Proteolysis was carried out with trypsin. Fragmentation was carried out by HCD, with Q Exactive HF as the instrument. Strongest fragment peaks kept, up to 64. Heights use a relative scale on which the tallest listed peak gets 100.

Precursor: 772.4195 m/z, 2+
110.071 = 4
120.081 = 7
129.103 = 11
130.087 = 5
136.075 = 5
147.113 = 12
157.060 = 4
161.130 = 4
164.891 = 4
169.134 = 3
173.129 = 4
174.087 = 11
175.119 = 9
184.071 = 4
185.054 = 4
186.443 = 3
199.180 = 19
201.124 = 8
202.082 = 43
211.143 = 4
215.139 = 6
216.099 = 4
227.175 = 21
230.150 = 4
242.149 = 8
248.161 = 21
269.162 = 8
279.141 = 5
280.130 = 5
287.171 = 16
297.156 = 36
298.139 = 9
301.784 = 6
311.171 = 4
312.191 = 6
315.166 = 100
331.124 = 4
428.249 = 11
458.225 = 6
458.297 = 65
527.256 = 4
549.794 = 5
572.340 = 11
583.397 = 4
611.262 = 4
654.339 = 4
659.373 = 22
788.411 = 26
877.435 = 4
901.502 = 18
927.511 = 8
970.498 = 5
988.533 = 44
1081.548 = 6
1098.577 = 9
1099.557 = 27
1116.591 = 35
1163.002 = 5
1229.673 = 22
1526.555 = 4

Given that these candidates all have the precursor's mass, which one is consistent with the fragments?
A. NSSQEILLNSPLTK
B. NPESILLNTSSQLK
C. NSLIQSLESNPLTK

C, namely NSLIQSLESNPLTK. How many b and y ions does each candidate match? 5 for A, 2 for B and 13 for C.

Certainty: confident
Labelled peaks:
y1-H2O	129.103
y1-NH3	130.087
y1	147.113
internal-SL-CO	173.129
a2	174.087
b2-H2O	184.071
b2-NH3	185.054
internal-LI-CO	199.180
internal-SL	201.124
b2	202.082
internal-PL	211.143
internal-LT	215.139
internal-QS	216.099
internal-LI	227.175
y2-H2O	230.150
internal-IQ	242.149
y2	248.161
a3	287.171
b3-H2O	297.156
b3-NH3	298.139
internal-PLT	312.191
b3	315.166
internal-ESN	331.124
b4	428.249
internal-QSLE	458.225
y4	458.297
y10-H2O^2+	549.794
y5	572.340
y6	659.373
y7	788.411
y8	901.502
y9	988.533
y10-H2O	1098.577
y10-NH3	1099.557
y10	1116.591
y11	1229.673